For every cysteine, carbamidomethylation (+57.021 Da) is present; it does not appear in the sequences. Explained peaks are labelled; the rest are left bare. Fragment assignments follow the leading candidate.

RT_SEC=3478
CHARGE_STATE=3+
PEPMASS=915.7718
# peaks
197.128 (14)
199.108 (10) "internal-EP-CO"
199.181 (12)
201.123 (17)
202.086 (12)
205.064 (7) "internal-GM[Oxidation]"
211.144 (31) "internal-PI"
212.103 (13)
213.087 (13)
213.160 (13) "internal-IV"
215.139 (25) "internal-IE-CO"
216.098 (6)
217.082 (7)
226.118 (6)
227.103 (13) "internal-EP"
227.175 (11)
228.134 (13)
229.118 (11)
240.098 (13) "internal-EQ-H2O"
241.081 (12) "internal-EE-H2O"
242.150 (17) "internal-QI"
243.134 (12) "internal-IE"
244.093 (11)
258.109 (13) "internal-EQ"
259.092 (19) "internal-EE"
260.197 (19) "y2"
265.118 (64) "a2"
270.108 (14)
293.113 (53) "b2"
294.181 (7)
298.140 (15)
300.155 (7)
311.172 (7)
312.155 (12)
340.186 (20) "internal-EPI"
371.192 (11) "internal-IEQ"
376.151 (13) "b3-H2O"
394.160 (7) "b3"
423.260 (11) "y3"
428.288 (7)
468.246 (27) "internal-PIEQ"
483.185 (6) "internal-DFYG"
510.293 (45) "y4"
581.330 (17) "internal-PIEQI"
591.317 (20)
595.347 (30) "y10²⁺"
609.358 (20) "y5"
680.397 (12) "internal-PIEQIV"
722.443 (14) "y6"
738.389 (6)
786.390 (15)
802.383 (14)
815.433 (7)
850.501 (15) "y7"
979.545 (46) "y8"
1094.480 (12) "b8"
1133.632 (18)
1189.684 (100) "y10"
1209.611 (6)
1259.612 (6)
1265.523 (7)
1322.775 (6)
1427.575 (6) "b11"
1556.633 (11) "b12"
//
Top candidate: YETFKDFYGM[Oxidation]EEPIEQIVSYLK, secure
Elemental formula: C128H185N25O40S | Precursor mass error: +0.2 ppm | Cleavages seen: 12 of 21 | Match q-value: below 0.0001 | Protein: PrkA serine protein kinase (prkA, B6EIM3) | Residues: 72-93

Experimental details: The sample analysed here came from Aliivibrio salmonicida LFI1238. Sample conditions: strain: LFI1238; medium: minimal medium with 1% beta-chitin as sole carbon source; time: mid-exponential phase. Peptides were produced with trypsin as the protease. Fragment spectra were generated by HCD and measured on Q Exactive.